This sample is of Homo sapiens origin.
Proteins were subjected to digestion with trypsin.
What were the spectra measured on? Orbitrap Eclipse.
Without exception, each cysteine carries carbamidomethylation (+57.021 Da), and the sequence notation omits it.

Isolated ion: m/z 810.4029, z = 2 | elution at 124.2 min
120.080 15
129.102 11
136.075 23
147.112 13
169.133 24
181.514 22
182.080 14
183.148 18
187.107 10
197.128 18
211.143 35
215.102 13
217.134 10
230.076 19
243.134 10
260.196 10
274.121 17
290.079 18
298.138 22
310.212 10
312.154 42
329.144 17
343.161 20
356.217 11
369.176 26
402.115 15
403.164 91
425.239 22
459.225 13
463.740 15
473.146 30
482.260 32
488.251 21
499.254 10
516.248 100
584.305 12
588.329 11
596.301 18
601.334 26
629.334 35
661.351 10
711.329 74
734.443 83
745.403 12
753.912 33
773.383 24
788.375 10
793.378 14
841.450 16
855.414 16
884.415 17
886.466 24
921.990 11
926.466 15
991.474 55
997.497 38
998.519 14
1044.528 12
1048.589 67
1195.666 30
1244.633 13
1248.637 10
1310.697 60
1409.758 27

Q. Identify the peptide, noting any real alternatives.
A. ICELLPEAAINDVY
Match probability: 0.99

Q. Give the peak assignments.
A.
136.075: Y immonium
182.080: y1
274.121: b2
298.138: internal PEA
329.144: internal NDV
343.161: internal IND
356.217: internal ELL
369.176: internal PEAA
403.164: b3
482.260: internal PEAAI
488.251: a4
516.248: b4
596.301: internal PEAAIN
601.334: a5
629.334: b5
855.414: b7
926.466: b8
991.474: y9
997.497: b9

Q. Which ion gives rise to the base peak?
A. At m/z 516.248 the ion is b4, which denotes the first 4 residues (ICEL), charge 1+.